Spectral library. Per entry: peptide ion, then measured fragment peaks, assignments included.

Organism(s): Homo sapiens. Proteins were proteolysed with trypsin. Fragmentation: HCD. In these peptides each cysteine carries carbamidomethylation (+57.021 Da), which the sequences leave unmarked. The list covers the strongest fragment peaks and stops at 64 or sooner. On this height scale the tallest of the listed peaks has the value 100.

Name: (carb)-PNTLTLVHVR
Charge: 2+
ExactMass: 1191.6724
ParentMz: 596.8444
mzs: [724.445, 837.529, 338.144, 356.155, 623.393, 510.314, 938.569, 1052.611, 255.108, 411.246, 141.066, 451.233, 274.187, 566.830, 356.704, 312.133, 194.642, 175.119, 157.429, 142.209]
intensities: [100, 45, 34, 32, 27, 25, 23, 22, 21, 12, 10, 10, 9, 7, 7, 6, 6, 5, 4, 3]
ion: ["y6", "y7", "b3-H2O", "b3", "y5", "y4", "y8", "y9", "b2", "y3", "b1", "b4-H2O", "y2", null, null, null, null, "y1", null, null]
Estimated confidence: 99%